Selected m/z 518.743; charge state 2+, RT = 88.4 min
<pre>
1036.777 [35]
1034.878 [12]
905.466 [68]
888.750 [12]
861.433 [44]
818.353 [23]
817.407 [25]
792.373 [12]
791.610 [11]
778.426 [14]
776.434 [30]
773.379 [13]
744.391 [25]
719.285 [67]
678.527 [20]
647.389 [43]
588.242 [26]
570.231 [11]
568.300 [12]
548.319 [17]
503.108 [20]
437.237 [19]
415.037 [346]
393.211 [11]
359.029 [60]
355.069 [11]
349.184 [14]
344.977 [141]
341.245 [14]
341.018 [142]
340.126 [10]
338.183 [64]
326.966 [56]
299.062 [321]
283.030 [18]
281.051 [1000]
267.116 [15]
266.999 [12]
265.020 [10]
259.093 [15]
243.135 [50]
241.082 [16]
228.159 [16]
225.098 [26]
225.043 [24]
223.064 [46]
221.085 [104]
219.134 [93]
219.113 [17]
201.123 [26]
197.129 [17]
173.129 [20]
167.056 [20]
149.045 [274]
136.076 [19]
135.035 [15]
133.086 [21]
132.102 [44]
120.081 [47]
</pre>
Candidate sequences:
1) SHDTFMVSL - 90%
Calculated mass: 1035.4695 Da; Explained intensity: 10%; Backbone bonds with an ion: 6 of 8; From protein: Inactive N-acetylated-alpha-linked acidic dipeptidase-like protein 2 (NAALADL2, Q58DX5); Residues: 341-349; Stretches of unproven order: S1-H2, T4-F5
Matched peaks: imm(F) (120.081), y1 (132.102), y2-H2O (201.123), y2 (219.134), b2 (225.098), b3 (340.126), b5-H2O (570.231), b5 (588.242), b6 (719.285), b7 (818.353)

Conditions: Sample source (organism): Homo sapiens. Sample details: material: primary tumor tissue (colon); clinical group: colorectal adenocarcinoma; extract: HLA class I peptides (W6/32 immunoprecipitation). Which protease was used? None; the peptides were measured undigested. The measurements were made on Orbitrap Ascend.